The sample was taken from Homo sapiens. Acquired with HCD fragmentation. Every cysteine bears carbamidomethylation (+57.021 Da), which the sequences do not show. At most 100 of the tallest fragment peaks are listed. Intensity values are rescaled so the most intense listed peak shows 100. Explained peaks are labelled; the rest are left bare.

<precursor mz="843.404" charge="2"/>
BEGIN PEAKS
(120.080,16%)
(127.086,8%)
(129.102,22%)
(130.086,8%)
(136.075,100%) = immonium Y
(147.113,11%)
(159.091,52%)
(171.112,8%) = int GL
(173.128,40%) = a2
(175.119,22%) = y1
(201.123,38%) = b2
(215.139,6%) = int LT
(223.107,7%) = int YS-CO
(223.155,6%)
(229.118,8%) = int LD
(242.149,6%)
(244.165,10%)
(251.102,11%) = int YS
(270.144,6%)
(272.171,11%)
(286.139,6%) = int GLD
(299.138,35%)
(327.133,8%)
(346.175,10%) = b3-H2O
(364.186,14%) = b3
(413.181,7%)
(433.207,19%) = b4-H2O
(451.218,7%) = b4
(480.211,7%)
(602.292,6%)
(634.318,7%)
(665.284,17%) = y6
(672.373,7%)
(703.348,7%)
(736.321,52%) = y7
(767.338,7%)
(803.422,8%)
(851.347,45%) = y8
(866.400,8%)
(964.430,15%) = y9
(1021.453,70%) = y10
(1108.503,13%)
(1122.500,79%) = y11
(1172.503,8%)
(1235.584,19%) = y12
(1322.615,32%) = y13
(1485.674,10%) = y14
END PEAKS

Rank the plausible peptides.
SLYSLTGLDAGCMAAR
Chance of being right: 0.99

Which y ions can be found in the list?
y1, y6, y7, y8, y9, y10, y11, y12, y13 and y14.

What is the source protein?
Sulfate anion transporter 1 (SLC26A1, Q9H2B4), residues 557 to 572.

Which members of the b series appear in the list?
b2, b3 and b4.

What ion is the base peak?
Identity of m/z 136.075: immonium Y - the immonium ion of tyrosine.